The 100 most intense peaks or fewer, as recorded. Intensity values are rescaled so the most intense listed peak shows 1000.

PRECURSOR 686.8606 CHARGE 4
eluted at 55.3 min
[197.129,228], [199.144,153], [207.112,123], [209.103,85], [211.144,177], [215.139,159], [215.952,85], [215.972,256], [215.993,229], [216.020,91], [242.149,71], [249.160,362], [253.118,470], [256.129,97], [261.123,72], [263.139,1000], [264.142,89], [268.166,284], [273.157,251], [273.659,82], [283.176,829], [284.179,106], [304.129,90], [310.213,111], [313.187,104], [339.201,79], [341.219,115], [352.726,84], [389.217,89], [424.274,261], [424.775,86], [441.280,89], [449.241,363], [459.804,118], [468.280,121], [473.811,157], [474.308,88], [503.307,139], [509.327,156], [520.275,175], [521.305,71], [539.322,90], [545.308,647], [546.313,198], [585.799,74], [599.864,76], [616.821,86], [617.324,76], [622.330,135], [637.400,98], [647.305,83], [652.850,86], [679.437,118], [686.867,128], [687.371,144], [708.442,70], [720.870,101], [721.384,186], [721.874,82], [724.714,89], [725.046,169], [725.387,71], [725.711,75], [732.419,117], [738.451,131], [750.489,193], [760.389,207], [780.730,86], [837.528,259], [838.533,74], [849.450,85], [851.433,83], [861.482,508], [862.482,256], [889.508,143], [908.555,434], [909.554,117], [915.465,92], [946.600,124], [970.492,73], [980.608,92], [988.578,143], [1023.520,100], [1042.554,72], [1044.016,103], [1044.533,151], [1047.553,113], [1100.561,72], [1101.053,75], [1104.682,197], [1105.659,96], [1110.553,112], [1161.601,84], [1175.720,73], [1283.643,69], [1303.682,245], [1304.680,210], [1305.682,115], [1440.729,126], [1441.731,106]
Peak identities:
* 263.139 = y2
* 545.308 = y5
* 273.157 = y5^2+
* 652.850 = y11^2+
* 721.384 = y12^2+
* 849.450 = y15^2+
* 861.482 = b7
* 1047.553 = b8
* 1161.601 = b9
* 616.821 = b10^2+
* 1303.682 = b11
* 1440.729 = b12
* 720.870 = b12^2+
* 1044.016 = b17^2+
* 1100.561 = b18^2+
* 760.389 = b13-H2O^2+
* 970.492 = b16-H2O^2+
* 249.160 = a2
* 268.166 = int. LPG
* 283.176 = int. PGK
* 389.217 = int. PYK
* 647.305 = int. PYKEE
* 264.142 = y2 13C
* 273.659 = y5^2+ 13C
* 284.179 = int. PGK 13C
* 546.313 = y5 13C
* 617.324 = b10^2+ 13C
* 862.482 = b7 13C
* 1101.053 = b18^2+ 13C
* 1304.680 = b11 13C
* 1305.682 = b11 13C2
* 1441.731 = b12 13C
Leading candidate: YIVRSLEWNAAHPYKEELPGKPF
Estimated confidence: 99%
PTMs: none
Molecular formula: C130H190N32O34
Calculated monoisotopic mass: 2743.4122 Da
Backbone bonds with an ion: 9 of 22
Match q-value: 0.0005
Protein: Pupal cuticle protein Edg-78E (HERILL_LOCUS13155, A0A7R8V147)
Order not shown by the fragments: Y1-E7, P13-E17, P19-K21, P22-F23

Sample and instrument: The biological source of the sample is Hermetia illucens. Recorded for this sample: material: whole larvae; time: fifth-instar larvae, 24 h after challenge; treatment: untreated control; extract: 8 M urea lysate, ultrafiltration filtrate (peptides). The workflow contained no protease digestion step. Recorded with HCD fragmentation (instrument: Q Exactive HF-X).